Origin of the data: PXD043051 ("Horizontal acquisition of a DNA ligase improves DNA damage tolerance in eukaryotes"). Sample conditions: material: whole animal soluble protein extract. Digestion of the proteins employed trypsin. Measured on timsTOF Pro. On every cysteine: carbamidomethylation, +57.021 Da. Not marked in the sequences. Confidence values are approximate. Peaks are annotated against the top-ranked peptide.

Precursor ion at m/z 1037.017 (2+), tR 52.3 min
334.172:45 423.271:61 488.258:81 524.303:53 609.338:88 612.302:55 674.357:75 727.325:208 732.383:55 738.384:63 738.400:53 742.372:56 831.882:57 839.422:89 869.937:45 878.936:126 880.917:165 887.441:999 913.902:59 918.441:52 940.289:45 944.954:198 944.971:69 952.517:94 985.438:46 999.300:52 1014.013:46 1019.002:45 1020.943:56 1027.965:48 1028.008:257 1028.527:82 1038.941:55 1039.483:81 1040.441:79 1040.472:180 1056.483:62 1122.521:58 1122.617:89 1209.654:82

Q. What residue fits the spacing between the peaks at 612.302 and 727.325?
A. Measured gap 115.023 versus residue mass 115.027: a match to aspartate (D).

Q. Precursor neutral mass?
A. Using (m/z − 1.00728) × 2, the mass is 2072.019 Da.

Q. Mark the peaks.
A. y5 at 609.338, y6 at 738.384, y7 at 839.422, y8 at 952.517, y10 at 1122.617, y11 at 1209.654, y16++ at 887.441, y17++ at 944.954, b6 at 612.302, b7 at 727.325, y9-H2O++ at 524.303, y16-NH3++ at 878.936, parent-H2O++ at 1028.008

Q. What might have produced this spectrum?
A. IADPNTDHSGLLTEYVATR - 99%

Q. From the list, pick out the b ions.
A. b6 and b7.